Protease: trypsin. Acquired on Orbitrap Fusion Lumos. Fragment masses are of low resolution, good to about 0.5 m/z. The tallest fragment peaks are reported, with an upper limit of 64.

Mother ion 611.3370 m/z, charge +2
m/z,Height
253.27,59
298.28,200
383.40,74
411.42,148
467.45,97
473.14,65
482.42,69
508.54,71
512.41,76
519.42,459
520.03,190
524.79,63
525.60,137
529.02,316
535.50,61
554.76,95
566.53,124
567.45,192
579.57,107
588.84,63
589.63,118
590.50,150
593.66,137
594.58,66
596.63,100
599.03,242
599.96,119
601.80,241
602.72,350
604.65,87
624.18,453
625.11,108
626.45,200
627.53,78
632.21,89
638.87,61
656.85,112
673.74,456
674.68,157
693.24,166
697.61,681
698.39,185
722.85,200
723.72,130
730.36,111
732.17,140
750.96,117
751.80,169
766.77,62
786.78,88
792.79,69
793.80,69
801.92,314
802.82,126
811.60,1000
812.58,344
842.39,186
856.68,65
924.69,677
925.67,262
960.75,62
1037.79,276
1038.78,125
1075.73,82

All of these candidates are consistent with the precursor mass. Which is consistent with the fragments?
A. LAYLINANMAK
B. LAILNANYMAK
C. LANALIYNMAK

B

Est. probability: 99%
Peak identities:
512.41 y4
626.45 y5 +N
697.61 y6 +A
811.60 y7 +N
924.69 y8 +L
1037.79 y9 +I
519.42 y9(2+)
298.28 b3 +LAI
411.42 b4 +L
525.60 b5 +N
596.63 b6 +A
1075.73 b10
508.54 b5-NH3
579.57 b6-NH3
856.68 b8-NH3
383.40 a4
602.72 parent-H2O(2+)
627.53 y5 M+1
812.58 y7 M+1
925.67 y8 M+1
1038.78 y9 M+1